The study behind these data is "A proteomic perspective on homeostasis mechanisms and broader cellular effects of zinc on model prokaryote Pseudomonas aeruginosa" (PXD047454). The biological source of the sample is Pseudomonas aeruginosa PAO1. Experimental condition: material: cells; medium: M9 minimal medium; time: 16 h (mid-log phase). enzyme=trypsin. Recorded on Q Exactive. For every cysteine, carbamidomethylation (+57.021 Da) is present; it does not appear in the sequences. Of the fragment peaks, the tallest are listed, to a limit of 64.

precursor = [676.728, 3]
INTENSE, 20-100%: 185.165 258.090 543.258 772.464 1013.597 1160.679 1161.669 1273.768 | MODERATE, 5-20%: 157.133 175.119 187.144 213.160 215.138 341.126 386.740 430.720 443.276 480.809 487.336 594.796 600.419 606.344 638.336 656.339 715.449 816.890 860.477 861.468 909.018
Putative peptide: VLPCTLALFGALGDLALRK
Est. probability: 0.99
Not ruled out: none
Cleavages seen: 9 of 18
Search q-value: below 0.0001
Protein match: Glucose-6-phosphate 1-dehydrogenase (zwf, O68282)
Precursor neutral mass: 2027.162 Da
Fragment matches:
185.165 → a2+
187.144 → int. TL-CO
213.160 → b2+
215.138 → int. TL
258.090 → int. PC
386.740 → y7++
443.276 → y8++
487.336 → y4+
543.258 → int. PCTLA
600.419 → y5+
656.339 → int. PCTLAL
715.449 → y6+
772.464 → y7+
1013.597 → y10+
1160.679 → y11+
1273.768 → y12+